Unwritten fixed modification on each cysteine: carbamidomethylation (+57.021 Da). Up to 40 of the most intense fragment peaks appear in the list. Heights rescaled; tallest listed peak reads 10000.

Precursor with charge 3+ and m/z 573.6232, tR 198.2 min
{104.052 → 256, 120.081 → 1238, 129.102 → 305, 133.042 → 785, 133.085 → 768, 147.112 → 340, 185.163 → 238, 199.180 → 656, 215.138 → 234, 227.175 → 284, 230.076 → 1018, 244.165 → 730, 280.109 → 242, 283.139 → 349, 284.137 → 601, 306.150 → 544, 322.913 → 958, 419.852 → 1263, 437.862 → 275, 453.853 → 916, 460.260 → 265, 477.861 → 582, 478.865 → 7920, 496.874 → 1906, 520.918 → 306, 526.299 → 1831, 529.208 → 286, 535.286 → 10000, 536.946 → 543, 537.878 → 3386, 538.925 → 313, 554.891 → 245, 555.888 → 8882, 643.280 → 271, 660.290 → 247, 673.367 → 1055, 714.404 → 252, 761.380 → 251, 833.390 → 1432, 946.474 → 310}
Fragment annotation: y_1 +K = 147.112, y_2 +P = 244.165, y_5 +PNA = 526.299, y_6 +F = 673.367, y_7 +C = 833.390, y_8 +I = 946.474, b_2 +DN = 230.076, b_6 = 660.290, y_1-H2O = 129.102, b_5-H2O = 529.208, b_6-NH3 = 643.280, M immonium = 104.052, F immonium = 120.081, C(cam) immonium = 133.042
Potential peptides:
  DNMSVILICFPNAPK (prob. 99%)
Molecular formula: C76H123N19O22S2; Precursor mass error: -3.1 ppm; Bond coverage: 8 of 14; Source protein: Protein phosphatase 1A (PPM1A, P35813); Residues: 282-296; Neutral mass: 1717.848 Da; Residues whose order the peaks leave open: D1-N2, M3-I6, P11-A13

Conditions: Sample organism: Homo sapiens. Experimental condition: material: colorectal tissue, microdissected cells (FFPE); clinical group: adenoma. The digest was prepared with trypsin. Peptide fragmentation: HCD.